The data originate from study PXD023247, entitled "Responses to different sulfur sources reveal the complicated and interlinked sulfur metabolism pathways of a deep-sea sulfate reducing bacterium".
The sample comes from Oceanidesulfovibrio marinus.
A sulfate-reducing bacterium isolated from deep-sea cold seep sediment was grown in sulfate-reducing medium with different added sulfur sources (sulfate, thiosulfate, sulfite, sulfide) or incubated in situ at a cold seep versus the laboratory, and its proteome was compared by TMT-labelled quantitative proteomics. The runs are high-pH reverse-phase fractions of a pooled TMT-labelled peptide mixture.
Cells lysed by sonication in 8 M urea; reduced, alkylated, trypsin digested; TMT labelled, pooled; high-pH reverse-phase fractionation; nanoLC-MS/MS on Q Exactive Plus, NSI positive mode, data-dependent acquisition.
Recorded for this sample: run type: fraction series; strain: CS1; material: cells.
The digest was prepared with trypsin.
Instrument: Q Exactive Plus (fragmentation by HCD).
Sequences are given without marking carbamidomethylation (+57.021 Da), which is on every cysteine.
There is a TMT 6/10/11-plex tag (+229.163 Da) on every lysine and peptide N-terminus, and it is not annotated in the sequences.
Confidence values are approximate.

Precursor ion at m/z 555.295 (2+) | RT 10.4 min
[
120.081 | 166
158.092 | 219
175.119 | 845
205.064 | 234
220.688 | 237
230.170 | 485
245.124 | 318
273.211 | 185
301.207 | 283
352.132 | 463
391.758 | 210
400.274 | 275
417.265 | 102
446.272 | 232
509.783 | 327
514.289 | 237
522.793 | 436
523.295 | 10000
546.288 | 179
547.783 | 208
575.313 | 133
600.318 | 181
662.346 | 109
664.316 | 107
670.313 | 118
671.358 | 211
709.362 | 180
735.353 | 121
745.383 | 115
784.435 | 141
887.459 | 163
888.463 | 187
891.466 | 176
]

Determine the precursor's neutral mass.
Taking the proton mass 1.00728 off the m/z and then multiplying by 2 gives 1108.575 Da.

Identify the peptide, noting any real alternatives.
AM[+15.9949]SEALSR
Confidence in the match: near certain

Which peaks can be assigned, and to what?
158.092 → y1-NH3
175.119 → y1
230.170 → cleaved tag
245.124 → y2-NH3
273.211 → a1
301.207 → b1
446.272 → y4
523.295 → precursor-CH4SO²⁺
546.288 → precursor-H2O²⁺
575.313 → y5
600.318 → b4-CH4SO
662.346 → y6
664.316 → b4
671.358 → b5-CH4SO
735.353 → b5
745.383 → y7-CH4SO
784.435 → b6-CH4SO